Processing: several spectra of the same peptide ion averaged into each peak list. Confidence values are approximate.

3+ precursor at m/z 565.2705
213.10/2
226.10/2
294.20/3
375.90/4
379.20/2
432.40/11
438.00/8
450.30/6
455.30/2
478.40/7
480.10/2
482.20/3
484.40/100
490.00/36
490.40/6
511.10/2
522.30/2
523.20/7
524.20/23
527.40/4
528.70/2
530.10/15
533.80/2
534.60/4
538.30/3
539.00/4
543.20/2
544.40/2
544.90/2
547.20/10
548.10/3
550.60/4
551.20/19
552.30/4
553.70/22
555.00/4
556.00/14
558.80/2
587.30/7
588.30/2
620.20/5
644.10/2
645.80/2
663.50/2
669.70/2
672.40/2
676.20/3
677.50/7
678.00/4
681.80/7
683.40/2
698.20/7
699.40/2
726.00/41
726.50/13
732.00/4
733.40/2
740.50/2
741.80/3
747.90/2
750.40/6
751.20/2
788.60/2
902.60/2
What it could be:
- ENPDLFDIYHAGFR | very high
Mods: none
Formula: C78H108N20O23
Explained intensity: 49%
Bonds covered: 8 of 13
Protein's organism: Schizosaccharomyces pombe
Residues whose order the peaks leave open: E1-N2, D4-F6, G12-R14
Peak identities: {"379.20": "y3", "432.40": "y7(2+)", "450.30": "y4", "484.40": "y12(3+)", "490.00": "y8(2+)", "551.20": "b5-H2O", "587.30": "y5", "588.30": "y5 M+1", "677.50": "y11(2+)", "726.00": "y12(2+)", "750.40": "y6"}

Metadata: Derived from Schizosaccharomyces pombe. Method used for fragmentation: CID. Fragment masses are of low resolution, good to about 0.5 m/z.